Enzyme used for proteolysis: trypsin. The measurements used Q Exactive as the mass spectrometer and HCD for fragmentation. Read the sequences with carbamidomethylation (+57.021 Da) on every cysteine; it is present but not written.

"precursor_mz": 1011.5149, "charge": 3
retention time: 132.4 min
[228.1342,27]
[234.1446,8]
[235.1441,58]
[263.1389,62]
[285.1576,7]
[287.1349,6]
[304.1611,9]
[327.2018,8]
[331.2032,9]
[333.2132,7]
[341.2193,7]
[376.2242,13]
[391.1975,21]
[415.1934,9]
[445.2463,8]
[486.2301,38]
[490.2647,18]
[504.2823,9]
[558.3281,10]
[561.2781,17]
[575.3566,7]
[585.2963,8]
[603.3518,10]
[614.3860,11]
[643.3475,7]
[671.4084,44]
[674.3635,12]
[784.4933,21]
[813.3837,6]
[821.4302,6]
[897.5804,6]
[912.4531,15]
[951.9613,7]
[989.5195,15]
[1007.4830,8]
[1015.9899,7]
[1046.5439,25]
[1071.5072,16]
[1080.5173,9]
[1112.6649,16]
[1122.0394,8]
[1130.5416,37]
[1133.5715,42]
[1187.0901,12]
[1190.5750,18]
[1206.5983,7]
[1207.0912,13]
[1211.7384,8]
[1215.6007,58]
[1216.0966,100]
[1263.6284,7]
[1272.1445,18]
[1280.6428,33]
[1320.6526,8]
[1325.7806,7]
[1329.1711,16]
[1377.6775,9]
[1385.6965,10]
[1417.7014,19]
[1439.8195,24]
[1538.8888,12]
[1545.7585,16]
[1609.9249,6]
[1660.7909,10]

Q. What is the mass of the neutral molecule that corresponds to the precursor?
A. Mass (neutral) 3031.523 Da, computed as (m/z − 1.00728) × 3.

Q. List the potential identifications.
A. VYLNLGLTQQELDQHFSGPAFLAWER, confident, 99%

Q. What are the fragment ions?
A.
- y21(2+) iso1, 1216.10
- b2, 263.14
- a2, 235.14
- y21(2+), 1215.60
- y10, 1133.57
- y19(2+), 1130.54
- y11, 1280.64
- int LN, 228.13
- y9, 1046.54
- int YLN, 391.20
- y12, 1417.70
- b4, 490.26
- b23(2+), 1272.14
- y4, 561.28
- y23(2+), 1329.17
- y13, 1545.76
- y18-17(2+), 1071.51
- y8, 989.52
- b3, 376.22
- y21-17(2+), 1207.09
- y5, 674.36
- y20(2+), 1187.09
- y24(2+), 1385.70
- y14, 1660.79
- b5, 603.35
- int YLNL, 504.28
- y2, 304.16
- y19-17(2+), 1122.04
- y23-17(2+), 1320.65
- y17-17(2+), 1007.48
- b6-17, 643.35
- y11-17, 1263.63
- y21-18(2+), 1206.60
- int LNL, 341.22
- y16(2+), 951.96
- a5, 575.36
- int NLG, 285.16
- y17(2+), 1015.99
- y2-17, 287.13
- y6, 821.43